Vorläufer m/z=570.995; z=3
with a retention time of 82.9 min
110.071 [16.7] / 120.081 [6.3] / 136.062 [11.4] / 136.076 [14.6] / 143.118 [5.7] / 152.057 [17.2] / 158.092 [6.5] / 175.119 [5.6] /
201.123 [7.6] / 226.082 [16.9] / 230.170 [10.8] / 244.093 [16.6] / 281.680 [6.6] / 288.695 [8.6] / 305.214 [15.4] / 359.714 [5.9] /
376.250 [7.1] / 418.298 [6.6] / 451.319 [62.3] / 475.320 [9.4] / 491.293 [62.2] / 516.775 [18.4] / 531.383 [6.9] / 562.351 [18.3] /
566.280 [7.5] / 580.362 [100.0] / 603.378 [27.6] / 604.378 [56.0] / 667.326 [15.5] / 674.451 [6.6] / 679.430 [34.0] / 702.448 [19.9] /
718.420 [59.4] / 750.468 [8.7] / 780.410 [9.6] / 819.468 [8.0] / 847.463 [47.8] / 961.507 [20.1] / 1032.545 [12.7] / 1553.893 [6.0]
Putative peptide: [+304.2071]-WLNENAVEK[+304.2071]
Est. probability: 99%
Other possibilities: n/a
PTMs: a TMTpro tag on the N-terminus and a TMTpro tag on K9 | Bond coverage: 8 of 8 | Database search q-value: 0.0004 | Precursor neutral mass: 1709.963 Da
Assigned peaks:
451.319	y1
580.362	y2
679.430	y3
750.468	y4
491.293	b1
604.378	b2
718.420	b3
847.463	b4
961.507	b5
1032.545	b6
562.351	y2-H2O
281.680	y2-H2O^2
819.468	a4
226.082	internal-NE-H2O
244.093	internal-NE
305.214	tag ion

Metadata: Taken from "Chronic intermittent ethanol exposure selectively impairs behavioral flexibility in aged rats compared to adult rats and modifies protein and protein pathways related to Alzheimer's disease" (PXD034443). The biological material was derived from Rattus norvegicus. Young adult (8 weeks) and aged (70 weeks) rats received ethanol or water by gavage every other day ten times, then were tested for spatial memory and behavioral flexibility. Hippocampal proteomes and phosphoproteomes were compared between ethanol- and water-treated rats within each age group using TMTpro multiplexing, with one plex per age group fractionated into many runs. Experimental condition: material: hippocampus; time: young adult (8 weeks old at start); extract: phosphopeptide enrichment; tmt mix: ethanol gavage and water gavage rats; fraction: 10. Digest: trypsin. Measurements were performed with Q Exactive HF as the instrument.